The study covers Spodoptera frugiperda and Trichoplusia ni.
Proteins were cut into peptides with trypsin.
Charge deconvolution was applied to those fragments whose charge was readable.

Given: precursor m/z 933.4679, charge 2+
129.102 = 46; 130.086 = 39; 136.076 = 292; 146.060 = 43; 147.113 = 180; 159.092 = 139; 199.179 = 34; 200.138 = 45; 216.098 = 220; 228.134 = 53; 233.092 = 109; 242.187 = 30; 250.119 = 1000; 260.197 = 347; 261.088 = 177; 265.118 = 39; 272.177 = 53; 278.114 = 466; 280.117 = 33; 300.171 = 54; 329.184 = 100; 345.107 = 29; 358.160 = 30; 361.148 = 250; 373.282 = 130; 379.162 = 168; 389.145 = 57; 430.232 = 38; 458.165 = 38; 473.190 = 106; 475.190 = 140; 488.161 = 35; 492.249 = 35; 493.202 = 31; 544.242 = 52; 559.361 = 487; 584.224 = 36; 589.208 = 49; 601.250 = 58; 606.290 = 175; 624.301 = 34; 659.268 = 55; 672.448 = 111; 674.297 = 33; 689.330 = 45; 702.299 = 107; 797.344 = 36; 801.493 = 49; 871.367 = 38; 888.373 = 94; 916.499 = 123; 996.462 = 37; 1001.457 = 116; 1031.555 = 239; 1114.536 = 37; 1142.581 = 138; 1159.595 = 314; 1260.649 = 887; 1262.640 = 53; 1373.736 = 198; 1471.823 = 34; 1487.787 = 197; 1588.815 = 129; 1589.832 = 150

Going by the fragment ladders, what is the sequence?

The uncharged mass of the precursor at m/z 933.4679 (2+) is 1864.921 Da.

y ladder as read from the C-terminus, with water plus a proton (19.018) as the base:
y1 147.113: +128.095 = K
y2 260.197: +113.084 = L/I
y3 373.282: +113.085 = L/I
y4 559.361: +186.079 = W
y5 672.448: +113.087 = L/I
y6 801.493: +129.045 = E
y8 1031.555: +230.062 = a mass that would fit D + D
y9 1159.595: +128.040 = Q
y10 1260.649: +101.054 = T
y11 1373.736: +113.087 = L/I
y12 1487.787: +114.051 = N
y13 1588.815: +101.028 = T
Final y -> MH+: 277.11 = a gap that could be N + Y

b series, N-terminal residue first, counted from a proton (1.007):
b2 278.114: +277.107 = a gap that could be N + Y
b3 379.162: +101.048 = T
b4 493.202: +114.040 = N
b5 606.290: +113.088 = L/I

Putting the steps together: <gap 277.107>TNLTQ<gap 230.062>ELWLLK. This is not a full sequence. Each L may be isoleucine.

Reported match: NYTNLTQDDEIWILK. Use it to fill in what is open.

The gap of 277.107 is NY, calculated 277.106.
The gap of 230.062 is DD, calculated 230.054.
Total: 1864.921 Da calculated, 1864.921 Da from the precursor.

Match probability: 99%
Peaks accounted for: 250.119 a(2) | 1260.649 y(10) | 559.361 y(4) | 278.114 b(2) | 260.197 y(2) | 1159.595 y(9) | 136.076 immonium Y | 361.148 b(3)-H2O | 1031.555 y(8) | 216.098 TN internal | 1373.736 y(11) | 1487.787 y(12) | 147.113 y(1) | 261.088 b(2)-NH3 | 606.290 b(5) | 379.162 b(3) | 1589.832 y(13) M+1 | 475.190 b(4)-H2O | 159.092 immonium W | 1142.581 y(9)-NH3 | 373.282 y(3) | 1588.815 y(13) | 672.448 y(5) | 473.190 DDEI internal | 329.184 TNL internal | 300.171 IW internal | 228.134 NL internal | 272.177 IW-CO internal | 544.242 DEIW internal | 801.493 y(6) | 129.102 y(1)-H2O | 200.138 NL-CO internal | 689.330 b(6)-H2O | 265.118 YT internal | 130.086 y(1)-NH3 | 430.232 TNLT internal | 492.249 YTNL internal | 488.161 QDDE internal | 493.202 b(4) | 242.187 y(2)-H2O | 358.160 DEI internal